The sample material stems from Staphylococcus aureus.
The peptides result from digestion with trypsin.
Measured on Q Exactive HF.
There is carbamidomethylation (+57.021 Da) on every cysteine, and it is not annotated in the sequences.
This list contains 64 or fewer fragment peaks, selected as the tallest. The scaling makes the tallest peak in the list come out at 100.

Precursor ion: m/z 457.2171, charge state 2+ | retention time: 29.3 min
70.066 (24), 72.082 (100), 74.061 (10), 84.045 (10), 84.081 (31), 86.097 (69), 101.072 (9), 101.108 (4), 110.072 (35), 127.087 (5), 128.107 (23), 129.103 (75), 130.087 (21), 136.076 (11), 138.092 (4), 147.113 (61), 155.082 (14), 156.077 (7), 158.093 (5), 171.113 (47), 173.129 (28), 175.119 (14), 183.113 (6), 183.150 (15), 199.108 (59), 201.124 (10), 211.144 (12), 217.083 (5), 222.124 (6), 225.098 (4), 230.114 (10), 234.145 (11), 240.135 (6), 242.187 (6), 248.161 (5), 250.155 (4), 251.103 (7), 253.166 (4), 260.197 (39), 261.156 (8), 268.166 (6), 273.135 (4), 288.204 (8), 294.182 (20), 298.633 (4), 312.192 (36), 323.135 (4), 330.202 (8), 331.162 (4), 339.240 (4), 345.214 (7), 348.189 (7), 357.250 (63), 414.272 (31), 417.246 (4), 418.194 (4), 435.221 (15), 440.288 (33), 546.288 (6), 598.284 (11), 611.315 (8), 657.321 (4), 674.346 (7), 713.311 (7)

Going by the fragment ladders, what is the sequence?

With m/z 457.2171 and charge 2+, the precursor has a neutral mass of 912.420 Da.

y series read C-terminus first; origin at water plus a proton (19.018):
y1 147.113: +128.095 = K
y2 234.145: +87.032 = S
y3 348.189: +114.044 = N
y4 435.221: +87.032 = S
y5 598.284: +163.063 = Y
y6 713.311: +115.027 = D
From the final y ion to the whole peptide (MH+): 200.12 = a gap that could be L/I + S, or T + V

So far the sequence reads [200.12 Da]DYSNSK, with masses in place of the unread parts.

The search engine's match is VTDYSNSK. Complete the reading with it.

200.12: VT, 200.116 by calculation
Whole peptide: calculated 912.419 Da, measured 912.420.

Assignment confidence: high, 99%
What each peak is:
m/z 72.082: imm. V
m/z 74.061: imm. T
m/z 84.081: imm. K-NH3
m/z 101.108: imm. K
m/z 129.103: y1-H2O
m/z 130.087: y1-NH3
m/z 136.076: imm. Y
m/z 147.113: y1
m/z 173.129: a2
m/z 183.113: b2-H2O
m/z 201.124: b2
m/z 234.145: y2
m/z 331.162: y3-NH3
m/z 348.189: y3
m/z 418.194: y4-NH3
m/z 435.221: y4
m/z 598.284: y5
m/z 713.311: y6